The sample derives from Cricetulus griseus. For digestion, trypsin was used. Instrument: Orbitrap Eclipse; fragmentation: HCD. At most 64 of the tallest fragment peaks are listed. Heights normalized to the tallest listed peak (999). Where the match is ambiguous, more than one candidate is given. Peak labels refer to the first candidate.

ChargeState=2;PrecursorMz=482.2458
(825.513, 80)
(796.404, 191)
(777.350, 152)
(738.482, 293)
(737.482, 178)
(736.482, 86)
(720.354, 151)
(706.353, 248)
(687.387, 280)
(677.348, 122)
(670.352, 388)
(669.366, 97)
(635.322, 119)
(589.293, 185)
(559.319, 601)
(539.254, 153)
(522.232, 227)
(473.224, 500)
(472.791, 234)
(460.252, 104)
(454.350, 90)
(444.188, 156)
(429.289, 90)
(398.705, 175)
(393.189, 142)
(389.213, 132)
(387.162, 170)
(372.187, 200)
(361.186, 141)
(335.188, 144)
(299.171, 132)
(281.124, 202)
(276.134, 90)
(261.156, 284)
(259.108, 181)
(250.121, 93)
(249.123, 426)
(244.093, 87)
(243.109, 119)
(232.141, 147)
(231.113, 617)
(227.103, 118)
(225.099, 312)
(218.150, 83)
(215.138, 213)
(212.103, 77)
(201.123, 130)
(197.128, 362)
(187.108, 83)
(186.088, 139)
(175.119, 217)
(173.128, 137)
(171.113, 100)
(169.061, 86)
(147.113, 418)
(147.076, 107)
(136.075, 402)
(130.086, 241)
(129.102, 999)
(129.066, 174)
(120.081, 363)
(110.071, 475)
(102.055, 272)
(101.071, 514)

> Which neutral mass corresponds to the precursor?
In daltons, 962.477, from (m/z − 1.00728) × 2.

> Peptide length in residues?
Length: 8 residues.

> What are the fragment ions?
{"y1 +K": 147.11, "y2 +N": 261.16, "y3 +Q": 389.21, "y5 +GL": 559.32, "y1-H2O": 129.10, "y1-NH3": 130.09, "y3-NH3": 372.19, "y6-NH3": 670.35, "b2-H2O": 259.11, "b3-H2O": 387.16, "b4-H2O": 444.19, "a1": 102.06, "a2": 249.12, "internal-QGL": 299.17, "Imm-Q": 101.07, "Imm-F": 120.08}

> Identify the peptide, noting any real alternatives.
1. EFQGLQNK	99%